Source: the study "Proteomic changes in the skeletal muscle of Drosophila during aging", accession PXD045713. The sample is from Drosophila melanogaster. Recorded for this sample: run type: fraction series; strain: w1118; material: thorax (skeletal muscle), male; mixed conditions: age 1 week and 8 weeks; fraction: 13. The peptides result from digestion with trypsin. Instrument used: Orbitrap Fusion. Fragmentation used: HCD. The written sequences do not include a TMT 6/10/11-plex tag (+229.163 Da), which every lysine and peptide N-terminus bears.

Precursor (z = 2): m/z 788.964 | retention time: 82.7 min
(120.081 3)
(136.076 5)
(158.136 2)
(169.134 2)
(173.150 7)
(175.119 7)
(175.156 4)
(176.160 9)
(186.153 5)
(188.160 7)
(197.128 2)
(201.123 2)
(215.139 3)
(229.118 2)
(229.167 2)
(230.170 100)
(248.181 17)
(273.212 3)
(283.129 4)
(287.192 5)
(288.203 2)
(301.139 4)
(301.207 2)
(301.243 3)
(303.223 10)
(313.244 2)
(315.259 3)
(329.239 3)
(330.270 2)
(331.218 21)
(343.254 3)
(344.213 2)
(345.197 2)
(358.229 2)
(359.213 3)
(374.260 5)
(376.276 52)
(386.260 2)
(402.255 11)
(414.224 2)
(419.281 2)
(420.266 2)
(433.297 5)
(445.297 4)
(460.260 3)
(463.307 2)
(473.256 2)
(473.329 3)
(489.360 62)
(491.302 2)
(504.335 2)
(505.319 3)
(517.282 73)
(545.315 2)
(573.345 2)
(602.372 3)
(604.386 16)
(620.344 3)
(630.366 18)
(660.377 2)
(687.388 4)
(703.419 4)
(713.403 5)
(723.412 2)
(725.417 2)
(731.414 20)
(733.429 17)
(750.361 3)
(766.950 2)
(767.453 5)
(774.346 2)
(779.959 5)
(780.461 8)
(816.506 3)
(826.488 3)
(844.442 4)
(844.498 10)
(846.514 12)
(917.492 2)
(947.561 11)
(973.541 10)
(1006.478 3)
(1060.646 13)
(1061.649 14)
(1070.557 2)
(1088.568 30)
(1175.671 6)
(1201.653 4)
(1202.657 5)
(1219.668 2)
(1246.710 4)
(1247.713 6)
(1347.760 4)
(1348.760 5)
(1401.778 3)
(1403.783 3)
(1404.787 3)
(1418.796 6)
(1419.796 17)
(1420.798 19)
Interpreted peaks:
376.276: y1 +K
489.360: y2 +L
604.386: y3 +D
733.429: y4 +E
846.514: y5 +L
947.561: y6 +T
1060.646: y7 +L
1175.671: y8 +D
1246.710: y9 +A
331.218: b1 +T
402.255: b2 +A
517.282: b3 +D
630.366: b4 +L
731.414: b5 +T
844.498: b6 +L
973.541: b7 +E
1088.568: b8 +D
1201.653: b9 +L
713.403: b5-H2O
826.488: b6-H2O
1070.557: b8-H2O
303.223: a1
374.260: a2
602.372: a4
703.419: a5
816.506: a6
779.959: p-H2O²⁺
197.128: internal LT-H2O
201.123: internal DL-CO
215.139: internal LT
229.118: internal DL
230.170: tag ion
780.461: p-H2O²⁺ 13C
1061.649: y7 13C
1202.657: b9 13C
1247.713: y9 13C
Sequence: TADLTLEDLK
Chance of being right: 99%
Calculated mass: 1575.9125 Da
Matched intensity: 70%
Bond coverage: 9 of 9
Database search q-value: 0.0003
From protein: Dual E2 ubiquitin-conjugating enzyme/E3 ubiquitin-protein ligase BIRC6 (Bruce, A0A0B4KG50)
Protein positions: 993-1002
Order taken from the database: none